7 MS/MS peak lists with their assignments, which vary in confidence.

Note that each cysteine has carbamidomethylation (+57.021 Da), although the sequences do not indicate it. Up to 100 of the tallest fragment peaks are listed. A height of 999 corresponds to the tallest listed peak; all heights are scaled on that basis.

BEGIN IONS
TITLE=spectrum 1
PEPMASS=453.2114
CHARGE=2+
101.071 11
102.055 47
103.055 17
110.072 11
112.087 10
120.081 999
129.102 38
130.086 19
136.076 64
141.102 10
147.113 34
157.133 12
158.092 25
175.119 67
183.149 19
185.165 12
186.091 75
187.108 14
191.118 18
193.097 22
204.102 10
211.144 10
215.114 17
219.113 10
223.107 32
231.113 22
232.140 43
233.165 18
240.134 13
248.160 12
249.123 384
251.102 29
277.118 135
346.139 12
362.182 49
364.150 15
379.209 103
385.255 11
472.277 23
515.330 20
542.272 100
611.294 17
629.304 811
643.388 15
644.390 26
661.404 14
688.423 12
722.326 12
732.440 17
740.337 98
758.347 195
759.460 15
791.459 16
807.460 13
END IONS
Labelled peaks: 175.12 is y1, 232.14 is y2, 379.21 is y3, 542.27 is y4, 629.30 is y5, 758.35 is y6, 277.12 is b2, 364.15 is b3, 158.09 is y1-NH3, 215.11 is y2-NH3, 362.18 is y3-NH3, 611.29 is y5-H2O, 740.34 is y6-H2O, 346.14 is b3-H2O, 249.12 is a2, 223.11 is SY-CO internal, 251.10 is SY internal, 102.06 is immonium E, 112.09 is immonium R-NH3, 120.08 is immonium F, 136.08 is immonium Y
Putative peptide: FESYFGR 98%
Monoisotopic mass: 904.4079 Da | Bond coverage: 6 of 6 | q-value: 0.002

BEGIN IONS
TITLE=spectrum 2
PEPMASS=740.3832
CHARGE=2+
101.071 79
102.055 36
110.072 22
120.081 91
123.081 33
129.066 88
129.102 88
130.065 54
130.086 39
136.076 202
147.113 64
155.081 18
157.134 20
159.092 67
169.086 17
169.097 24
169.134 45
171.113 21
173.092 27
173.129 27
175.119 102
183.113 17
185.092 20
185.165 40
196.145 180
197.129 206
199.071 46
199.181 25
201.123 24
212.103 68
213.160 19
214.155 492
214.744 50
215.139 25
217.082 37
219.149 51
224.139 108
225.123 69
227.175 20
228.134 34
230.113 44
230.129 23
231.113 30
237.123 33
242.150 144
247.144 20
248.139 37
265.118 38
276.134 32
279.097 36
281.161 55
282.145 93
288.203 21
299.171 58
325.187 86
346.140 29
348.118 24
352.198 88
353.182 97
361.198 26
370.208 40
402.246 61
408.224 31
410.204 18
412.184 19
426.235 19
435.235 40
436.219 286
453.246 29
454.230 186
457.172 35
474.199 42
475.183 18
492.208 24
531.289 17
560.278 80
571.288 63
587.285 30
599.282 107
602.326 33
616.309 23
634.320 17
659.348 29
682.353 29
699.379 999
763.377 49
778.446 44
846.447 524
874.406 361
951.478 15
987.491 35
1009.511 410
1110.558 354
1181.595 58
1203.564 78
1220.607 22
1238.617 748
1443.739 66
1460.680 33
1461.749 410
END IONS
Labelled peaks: none
Putative peptide: unidentified

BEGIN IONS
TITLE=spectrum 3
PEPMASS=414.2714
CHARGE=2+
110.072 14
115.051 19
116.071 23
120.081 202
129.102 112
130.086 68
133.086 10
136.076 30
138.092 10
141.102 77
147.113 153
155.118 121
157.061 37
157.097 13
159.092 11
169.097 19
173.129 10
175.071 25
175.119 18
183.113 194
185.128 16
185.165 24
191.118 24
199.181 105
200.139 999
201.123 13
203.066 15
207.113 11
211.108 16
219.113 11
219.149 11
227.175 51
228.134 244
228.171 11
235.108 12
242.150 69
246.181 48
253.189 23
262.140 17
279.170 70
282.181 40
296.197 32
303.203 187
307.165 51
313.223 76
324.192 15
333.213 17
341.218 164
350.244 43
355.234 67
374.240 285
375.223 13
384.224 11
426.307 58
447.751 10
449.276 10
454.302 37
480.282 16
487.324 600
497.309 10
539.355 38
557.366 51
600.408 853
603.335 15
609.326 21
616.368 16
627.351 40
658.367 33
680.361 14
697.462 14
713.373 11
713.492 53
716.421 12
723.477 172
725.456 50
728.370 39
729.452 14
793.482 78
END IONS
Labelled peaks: 147.11 is y1, 246.18 is y2, 303.20 is y3, 374.24 is y4, 487.32 is y5, 600.41 is y6, 713.49 is y7, 228.13 is b2, 341.22 is b3, 454.30 is b4, 129.10 is y1-H2O, 130.09 is y1-NH3, 228.17 is y2-H2O, 211.11 is b2-NH3, 324.19 is b3-NH3, 200.14 is a2, 313.22 is a3, 426.31 is a4, 157.10 is GV internal, 185.13 is LA internal, 199.18 is LI-CO internal, 227.18 is LI internal, 242.15 is LAG internal, 355.23 is ILAG internal
Putative peptide: NLILAGVK 98%
Monoisotopic mass: 826.5276 Da | Bond coverage: 7 of 7 | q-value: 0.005

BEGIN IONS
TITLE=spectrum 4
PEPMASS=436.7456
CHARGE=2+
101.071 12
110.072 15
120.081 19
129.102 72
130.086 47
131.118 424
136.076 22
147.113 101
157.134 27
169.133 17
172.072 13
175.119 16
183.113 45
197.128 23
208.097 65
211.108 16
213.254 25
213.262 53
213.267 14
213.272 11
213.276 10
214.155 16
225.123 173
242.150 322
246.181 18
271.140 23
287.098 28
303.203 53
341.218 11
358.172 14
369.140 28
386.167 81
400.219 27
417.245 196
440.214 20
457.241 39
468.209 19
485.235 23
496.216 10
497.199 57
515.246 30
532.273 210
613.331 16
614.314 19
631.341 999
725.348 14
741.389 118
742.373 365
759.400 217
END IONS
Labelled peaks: 147.11 is y1, 246.18 is y2, 303.20 is y3, 417.25 is y4, 532.27 is y5, 631.34 is y6, 759.40 is y7, 242.15 is b2, 341.22 is b3, 129.10 is y1-H2O, 130.09 is y1-NH3, 400.22 is y4-NH3, 515.25 is y5-NH3, 613.33 is y6-H2O, 614.31 is y6-NH3, 741.39 is y7-H2O, 742.37 is y7-NH3, 225.12 is b2-NH3, 214.16 is a2, 172.07 is NG internal, 271.14 is NGV internal, 287.10 is DNG internal, 386.17 is VDNG internal, 101.07 is immonium Q
Putative peptide: LQVDNGVK 99%
Monoisotopic mass: 871.4763 Da | Bond coverage: 7 of 7 | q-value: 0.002

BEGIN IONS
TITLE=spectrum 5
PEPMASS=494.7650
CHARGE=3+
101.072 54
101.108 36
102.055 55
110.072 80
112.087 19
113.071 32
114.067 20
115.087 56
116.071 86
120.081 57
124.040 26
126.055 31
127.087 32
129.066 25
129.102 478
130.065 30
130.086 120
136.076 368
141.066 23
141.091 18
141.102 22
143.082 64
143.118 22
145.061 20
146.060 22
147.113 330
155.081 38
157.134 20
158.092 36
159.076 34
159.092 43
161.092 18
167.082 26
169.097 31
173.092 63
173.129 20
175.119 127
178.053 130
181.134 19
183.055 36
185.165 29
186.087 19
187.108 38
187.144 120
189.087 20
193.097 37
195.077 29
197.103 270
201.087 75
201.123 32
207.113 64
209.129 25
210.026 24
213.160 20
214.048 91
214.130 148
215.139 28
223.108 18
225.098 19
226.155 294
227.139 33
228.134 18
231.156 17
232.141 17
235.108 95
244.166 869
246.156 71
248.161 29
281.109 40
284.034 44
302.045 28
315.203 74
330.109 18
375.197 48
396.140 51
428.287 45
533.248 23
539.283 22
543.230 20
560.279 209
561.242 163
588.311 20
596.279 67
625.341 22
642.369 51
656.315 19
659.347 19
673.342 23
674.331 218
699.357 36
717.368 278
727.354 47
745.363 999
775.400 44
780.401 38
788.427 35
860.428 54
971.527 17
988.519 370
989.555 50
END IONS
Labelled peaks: none
Putative peptide: no peptide assigned

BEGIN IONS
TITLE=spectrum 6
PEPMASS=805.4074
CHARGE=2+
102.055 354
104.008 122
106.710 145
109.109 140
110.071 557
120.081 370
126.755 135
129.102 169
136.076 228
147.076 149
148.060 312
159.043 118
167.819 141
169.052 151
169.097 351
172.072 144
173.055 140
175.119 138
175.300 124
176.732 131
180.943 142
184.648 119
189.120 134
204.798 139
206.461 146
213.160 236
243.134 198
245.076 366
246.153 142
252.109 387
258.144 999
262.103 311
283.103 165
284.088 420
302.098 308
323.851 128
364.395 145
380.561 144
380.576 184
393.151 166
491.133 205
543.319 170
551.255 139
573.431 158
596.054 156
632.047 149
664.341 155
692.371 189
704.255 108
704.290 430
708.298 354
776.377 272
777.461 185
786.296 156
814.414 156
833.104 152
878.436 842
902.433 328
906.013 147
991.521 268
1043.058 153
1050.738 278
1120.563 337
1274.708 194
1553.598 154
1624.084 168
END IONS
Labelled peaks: none
Putative peptide: no reliable match

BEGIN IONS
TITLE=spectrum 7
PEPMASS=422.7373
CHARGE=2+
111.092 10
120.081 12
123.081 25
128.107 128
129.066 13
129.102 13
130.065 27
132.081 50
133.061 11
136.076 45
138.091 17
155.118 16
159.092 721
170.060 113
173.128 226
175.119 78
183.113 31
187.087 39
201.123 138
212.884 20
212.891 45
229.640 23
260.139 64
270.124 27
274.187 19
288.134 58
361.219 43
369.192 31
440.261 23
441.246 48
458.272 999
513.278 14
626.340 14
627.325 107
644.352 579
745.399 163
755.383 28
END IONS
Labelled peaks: 175.12 is y1, 274.19 is y2, 361.22 is y3, 458.27 is y4, 229.64 is y4^2+, 644.35 is y5, 745.40 is y6, 201.12 is b2, 440.26 is y4-H2O, 441.25 is y4-NH3, 626.34 is y5-H2O, 627.33 is y5-NH3, 183.11 is b2-H2O, 369.19 is b3-H2O, 173.13 is a2, 260.14 is TW-CO internal, 270.12 is TW-H2O internal, 288.13 is TW internal, 159.09 is immonium W
Putative peptide: VTWPSVR 98%
Monoisotopic mass: 843.4603 Da | Bond coverage: 6 of 6 | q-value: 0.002

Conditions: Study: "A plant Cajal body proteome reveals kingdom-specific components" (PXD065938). The origin of the sample is Nicotiana benthamiana. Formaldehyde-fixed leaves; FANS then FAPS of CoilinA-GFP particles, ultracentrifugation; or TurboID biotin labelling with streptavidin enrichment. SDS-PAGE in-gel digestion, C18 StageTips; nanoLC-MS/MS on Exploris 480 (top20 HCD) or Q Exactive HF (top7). The proteins had been digested by trypsin. Charge deconvolution was applied to those fragments whose charge was readable.